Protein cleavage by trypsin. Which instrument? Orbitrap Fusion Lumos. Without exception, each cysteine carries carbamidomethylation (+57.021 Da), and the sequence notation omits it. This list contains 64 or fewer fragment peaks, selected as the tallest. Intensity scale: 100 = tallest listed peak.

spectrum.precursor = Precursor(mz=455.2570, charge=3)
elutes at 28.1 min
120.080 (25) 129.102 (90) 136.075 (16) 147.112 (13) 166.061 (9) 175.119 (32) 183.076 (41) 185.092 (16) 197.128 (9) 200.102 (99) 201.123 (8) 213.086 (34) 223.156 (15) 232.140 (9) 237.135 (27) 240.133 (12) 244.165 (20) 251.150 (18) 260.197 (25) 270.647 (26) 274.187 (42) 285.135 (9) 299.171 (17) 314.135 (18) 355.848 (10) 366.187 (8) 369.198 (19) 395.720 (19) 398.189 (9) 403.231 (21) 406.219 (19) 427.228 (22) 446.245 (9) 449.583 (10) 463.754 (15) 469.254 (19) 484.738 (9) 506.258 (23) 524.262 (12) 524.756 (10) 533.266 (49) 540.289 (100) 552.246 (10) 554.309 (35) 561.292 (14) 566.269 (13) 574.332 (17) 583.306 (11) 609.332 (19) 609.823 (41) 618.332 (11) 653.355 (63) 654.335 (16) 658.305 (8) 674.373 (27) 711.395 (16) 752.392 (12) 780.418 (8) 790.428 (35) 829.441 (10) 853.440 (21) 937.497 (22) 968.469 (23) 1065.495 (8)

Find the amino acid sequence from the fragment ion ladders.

The 3+ precursor at m/z 455.2570 corresponds to a neutral mass of 1362.749 Da.

y series | from C-terminus | start H2O + H+ (19.018):
y1 175.119: +156.101 = R
y2 274.187: +99.068 = V
y3 403.231: +129.044 = E
y4 540.289: +137.058 = H
y6 790.428: +250.139 = a gap (could be H + L/I, in either order)
y7 937.497: +147.069 = F
From: last y ion; to: whole peptide (MH+); difference: 426.26 = an unresolved gap

Series: b; read from: N-terminus; start: a proton (1.007):
b? 574.332: +573.325 = an unresolved gap
b? 711.395: +137.063 = H

Across the two ladders, b 711.395 to the complement of y 540.289: 113.08 = L/I

Reading, N- to C-terminus: (426.26 Da)FHLHEVR (unresolved stretches are given as masses). L is written for L/I.

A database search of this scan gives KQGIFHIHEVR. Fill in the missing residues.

The gap of 426.26 is KQGI, calculated 426.259.
Peptide mass: 1362.752 Da (calculated).

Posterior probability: 99%
Matched peaks:
- 175.119: y1
- 274.187: y2
- 403.231: y3
- 540.289: y4
- 270.647: y4(2+)
- 790.428: y6
- 395.720: y6(2+)
- 937.497: y7
- 469.254: y7(2+)
- 554.309: y9(2+)
- 618.332: y10(2+)
- 574.332: b5
- 711.395: b6
- 609.332: y10-18(2+)
- 609.823: y10-17(2+)
- 240.133: b2-17
- 120.080: b2-18(2+)
- 449.583: prec-17(3+)
- 299.171: internal QGI